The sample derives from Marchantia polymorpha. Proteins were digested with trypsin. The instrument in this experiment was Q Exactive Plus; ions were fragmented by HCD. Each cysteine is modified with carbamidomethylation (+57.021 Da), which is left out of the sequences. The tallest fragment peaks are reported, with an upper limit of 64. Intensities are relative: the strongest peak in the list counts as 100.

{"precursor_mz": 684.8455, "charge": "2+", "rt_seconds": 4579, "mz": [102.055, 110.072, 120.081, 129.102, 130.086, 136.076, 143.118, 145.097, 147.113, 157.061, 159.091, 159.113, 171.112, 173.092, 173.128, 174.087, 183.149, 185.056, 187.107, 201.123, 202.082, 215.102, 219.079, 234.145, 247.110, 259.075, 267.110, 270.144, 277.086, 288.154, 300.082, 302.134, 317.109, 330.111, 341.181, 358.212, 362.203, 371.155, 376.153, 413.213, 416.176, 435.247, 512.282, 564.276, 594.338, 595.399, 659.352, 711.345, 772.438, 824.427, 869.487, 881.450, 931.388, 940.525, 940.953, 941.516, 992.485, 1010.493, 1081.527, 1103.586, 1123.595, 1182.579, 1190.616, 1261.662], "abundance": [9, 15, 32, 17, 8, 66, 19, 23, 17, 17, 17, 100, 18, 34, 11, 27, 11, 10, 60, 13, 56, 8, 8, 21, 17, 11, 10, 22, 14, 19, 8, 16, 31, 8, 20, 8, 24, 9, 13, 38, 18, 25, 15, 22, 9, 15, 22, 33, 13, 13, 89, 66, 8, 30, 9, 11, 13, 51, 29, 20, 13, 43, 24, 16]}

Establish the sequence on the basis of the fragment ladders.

For the precursor at m/z 684.8455 in charge state 2+, the neutral mass is 1367.676 Da.

y series from the C-terminal end, starting value H2O + H+ (19.018):
y1 147.113: +128.095 = K
y2 234.145: +87.032 = S
y 362.203: +128.058 = a gap (could be Q, or A + G, in either order)
y 564.276: +202.073 = a gap (could be A + M, or D + S, in either order)
y 711.345: +147.069 = F
y 824.427: +113.082 = L/I
y 881.450: +57.023 = G
y 1010.493: +129.043 = E
y 1081.527: +71.034 = A
y 1182.579: +101.052 = T
MH+ - last y ion: 186.10 = a gap (could be S + V, in either order)

With a proton (1.007) as the starting point, the b ladder from the N-terminus reads:
b2 187.107: +186.100 = a gap (could be S + V, in either order)
b3 288.154: +101.047 = T

Putting the steps together: [186.100]TAEGLF[202.073][128.058]SK. This is not a full sequence. Read L as L or I.

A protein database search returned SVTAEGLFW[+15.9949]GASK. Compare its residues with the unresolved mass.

186.100 Da is SV, whose residues add up to 186.100.
202.073 Da is W[+15.9949], whose residues add up to 202.074.
128.058 Da is GA, whose residues add up to 128.059.
Calculated mass 1367.672 Da; observed 1367.676 Da.

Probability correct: 0.90
Explained peaks: 102.055 is imm(E), 120.081 is imm(F), 129.102 is y1-H2O, 130.086 is y1-NH3, 143.118 is internal-GL-CO, 145.097 is internal-TA-CO, 147.113 is y1, 159.091 is imm(W), 159.113 is a2, 171.112 is internal-GL, 173.092 is internal-TA, 173.128 is internal-VT-CO, 187.107 is b2, 201.123 is internal-VT, 234.145 is y2, 270.144 is b3-H2O, 288.154 is b3, 302.134 is internal-TAE, 341.181 is b4-H2O, 362.203 is y4, 564.276 is y5, 711.345 is y6, 824.427 is y7, 881.450 is y8, 992.485 is y9-H2O, 1010.493 is y9, 1081.527 is y10, 1182.579 is y11